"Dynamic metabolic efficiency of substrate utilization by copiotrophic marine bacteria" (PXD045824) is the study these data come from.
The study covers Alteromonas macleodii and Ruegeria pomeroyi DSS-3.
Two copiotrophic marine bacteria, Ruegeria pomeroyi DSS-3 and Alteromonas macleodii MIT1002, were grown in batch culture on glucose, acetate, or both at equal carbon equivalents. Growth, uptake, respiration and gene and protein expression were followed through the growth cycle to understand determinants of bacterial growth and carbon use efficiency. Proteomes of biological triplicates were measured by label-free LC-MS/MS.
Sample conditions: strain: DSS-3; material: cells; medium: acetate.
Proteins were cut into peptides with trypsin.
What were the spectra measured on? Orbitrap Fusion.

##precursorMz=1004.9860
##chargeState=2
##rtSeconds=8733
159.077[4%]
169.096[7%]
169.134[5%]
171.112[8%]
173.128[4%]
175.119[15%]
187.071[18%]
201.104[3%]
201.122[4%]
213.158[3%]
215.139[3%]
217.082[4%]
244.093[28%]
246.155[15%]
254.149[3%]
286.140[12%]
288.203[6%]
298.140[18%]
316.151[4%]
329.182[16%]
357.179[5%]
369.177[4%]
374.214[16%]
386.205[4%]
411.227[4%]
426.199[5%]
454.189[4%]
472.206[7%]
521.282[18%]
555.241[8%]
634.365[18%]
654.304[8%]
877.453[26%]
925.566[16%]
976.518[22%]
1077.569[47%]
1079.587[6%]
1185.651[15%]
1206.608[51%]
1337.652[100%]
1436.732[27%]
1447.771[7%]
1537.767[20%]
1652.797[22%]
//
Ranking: {"GEGLDTVMETVNELFQAR": "99%"}
Molecular formula: C85H137N23O31S
Precursor mass error: +0.1 ppm
Share of listed intensity explained: 86%
Cleavages seen: 15 of 17
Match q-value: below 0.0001
Protein match: Serine protease, subtilase family (SPOA0205, Q5LL24)
Position in protein: 557-574
Species: Ruegeria pomeroyi
Precursor neutral mass: 2007.957 Da
Stretches of unproven order: G1-E2, N12-E13
What each peak is:
159.077  a2+
171.112  GL internal
173.128  TV-CO internal
175.119  y1+
187.071  b2+
201.122  TV internal
217.082  DT internal
244.093  b3+
246.155  y2+
286.140  GLD internal
298.140  DTV-H2O internal
316.151  DTV internal
329.182  a4+
357.179  b4+
374.214  y3+
454.189  b5-H2O+
472.206  b5+
521.282  y4+
555.241  b6-H2O+
634.365  y5+
654.304  b7-H2O+
877.453  y7+
976.518  y8+
1077.569  y9+
1206.608  y10+
1337.652  y11+
1436.732  y12+
1537.767  y13+
1652.797  y14+